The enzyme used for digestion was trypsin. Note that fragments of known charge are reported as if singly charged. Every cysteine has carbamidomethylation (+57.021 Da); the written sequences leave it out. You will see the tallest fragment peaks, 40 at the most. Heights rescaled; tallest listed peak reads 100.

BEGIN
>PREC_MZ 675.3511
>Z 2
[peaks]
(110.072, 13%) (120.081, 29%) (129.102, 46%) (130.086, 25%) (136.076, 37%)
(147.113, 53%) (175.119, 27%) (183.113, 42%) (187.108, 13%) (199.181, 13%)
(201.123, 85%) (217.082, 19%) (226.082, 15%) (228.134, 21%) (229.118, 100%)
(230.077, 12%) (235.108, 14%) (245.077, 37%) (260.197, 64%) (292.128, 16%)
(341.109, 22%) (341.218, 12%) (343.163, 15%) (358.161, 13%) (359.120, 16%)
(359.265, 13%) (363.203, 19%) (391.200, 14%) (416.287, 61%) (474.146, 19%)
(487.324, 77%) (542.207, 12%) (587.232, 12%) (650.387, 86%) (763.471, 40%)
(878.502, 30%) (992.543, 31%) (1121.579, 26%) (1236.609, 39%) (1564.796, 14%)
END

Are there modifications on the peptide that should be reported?
No modification to report.

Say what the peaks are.
y(1)-H2O+ = 129.102, y(1)-NH3+ = 130.086, imm Y = 136.076, y(1)+ = 147.113, a(2)+ = 201.123, int(DE-CO) = 217.082, int(AGV) = 228.134, b(2)+ = 229.118, int(ND) = 230.077, int(YA) = 235.108, int(DE) = 245.077, y(2)+ = 260.197, int(YAG) = 292.128, int(DEN-H2O) = 341.109, int(AGVL) = 341.218, int(NDL) = 343.163, b(3)+ = 358.161, int(DEN) = 359.120, y(3)+ = 359.265, int(YAGV) = 391.200, y(4)+ = 416.287, int(DEND) = 474.146, y(5)+ = 487.324, b(5)+ = 587.232, y(6)+ = 650.387, y(7)+ = 763.471, y(8)+ = 878.502, y(9)+ = 992.543, y(10)+ = 1121.579, y(11)+ = 1236.609

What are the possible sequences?
IDENDLYAGVLK (very high, 99%)

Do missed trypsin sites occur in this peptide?
Count: 0.

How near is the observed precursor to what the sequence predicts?
The deviation from the calculated m/z of 675.3510 is +0.1 ppm.